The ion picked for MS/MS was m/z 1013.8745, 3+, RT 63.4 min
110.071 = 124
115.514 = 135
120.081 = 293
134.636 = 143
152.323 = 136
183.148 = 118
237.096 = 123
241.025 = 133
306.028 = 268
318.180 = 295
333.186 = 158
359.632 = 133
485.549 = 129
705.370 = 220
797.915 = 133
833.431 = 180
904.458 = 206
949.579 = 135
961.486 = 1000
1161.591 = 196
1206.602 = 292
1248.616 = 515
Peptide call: VAFITGGGTGLGKGM[Oxidation]TTLLSSLGAQC[Carbamidomethyl]VIASR (strong)
Chemical formula: C130H223N37O42S2 | Monoisotopic mass: 3038.5893 Da | Matched intensity: 60% | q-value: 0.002 | From protein: 2,4-dienoyl-CoA reductase [(3E)-enoyl-CoA-producing], mitochondrial (DECR1, Q16698) | Organism: Homo sapiens | Precursor neutral mass: 3038.602 Da | Order taken from the database: V1-F3, I4-L19, S21-L22, C26-I28, A29-R31
Identified fragments:
120.081: Imm-F
318.180: b3
333.186: y3
705.370: y6
833.431: y7
904.458: y8
961.486: y9
1161.591: y11
1248.616: y12

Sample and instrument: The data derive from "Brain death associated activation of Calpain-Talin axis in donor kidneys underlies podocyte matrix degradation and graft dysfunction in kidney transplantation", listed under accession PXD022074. The analysed material came from Homo sapiens. Experimental condition: run type: fraction series; material: kidney cortex biopsy, pooled; fraction: gel slice 17. Digestion: trypsin. Acquisition was done on Q Exactive HF.